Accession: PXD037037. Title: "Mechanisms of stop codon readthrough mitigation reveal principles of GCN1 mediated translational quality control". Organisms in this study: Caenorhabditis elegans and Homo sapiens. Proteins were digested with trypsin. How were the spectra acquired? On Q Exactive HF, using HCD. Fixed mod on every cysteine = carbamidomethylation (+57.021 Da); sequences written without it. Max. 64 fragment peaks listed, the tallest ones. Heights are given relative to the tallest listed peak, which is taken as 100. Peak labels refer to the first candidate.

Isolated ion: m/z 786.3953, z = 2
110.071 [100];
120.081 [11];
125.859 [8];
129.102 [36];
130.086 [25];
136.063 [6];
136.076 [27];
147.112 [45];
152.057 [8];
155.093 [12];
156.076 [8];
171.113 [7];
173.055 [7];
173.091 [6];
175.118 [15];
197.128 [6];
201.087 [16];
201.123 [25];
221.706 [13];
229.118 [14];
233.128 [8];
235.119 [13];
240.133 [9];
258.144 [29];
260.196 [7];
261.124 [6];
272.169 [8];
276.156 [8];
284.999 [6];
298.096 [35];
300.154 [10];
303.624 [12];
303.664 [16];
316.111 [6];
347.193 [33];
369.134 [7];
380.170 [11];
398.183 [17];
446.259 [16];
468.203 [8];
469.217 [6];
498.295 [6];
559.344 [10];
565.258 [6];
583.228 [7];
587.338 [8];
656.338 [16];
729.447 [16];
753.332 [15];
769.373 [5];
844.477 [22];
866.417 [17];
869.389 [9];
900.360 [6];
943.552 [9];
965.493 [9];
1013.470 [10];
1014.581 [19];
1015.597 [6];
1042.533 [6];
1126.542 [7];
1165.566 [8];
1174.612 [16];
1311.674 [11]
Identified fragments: 147.112 y1, 276.156 y2, 347.193 y3, 446.259 y4, 559.344 y5, 729.447 y7, 844.477 y8, 943.552 y9, 1014.581 y10, 1174.612 y11, 1311.674 y12, 656.338 y12++, 261.124 b2, 398.183 b3, 900.360 b8, 1126.542 b10, 129.102 y1-H2O, 130.086 y1-NH3, 258.144 y2-H2O, 380.170 b3-H2O, 233.128 a2, 171.113 internal AV, 173.055 internal N(deam)G, 173.091 internal AE-CO, 201.087 internal AE, 235.119 internal PH, 298.096 internal HC, 300.154 internal VAE, 369.134 internal HCA, 468.203 internal HCAV, 565.258 internal PHCAV, 110.071 immonium H, 136.076 immonium Y
Plausible peptides:
1. YPHCAVN(deam)GLLVAEK (confident)
Modifications: deamidation on N7; Chemical formula: C70H110N18O21S; Share of listed intensity explained: 67%; Cleavages seen: 12 of 13; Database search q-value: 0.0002; Protein match: ER membrane protein complex subunit 8 (EMC8, O43402); Protein's organism: Homo sapiens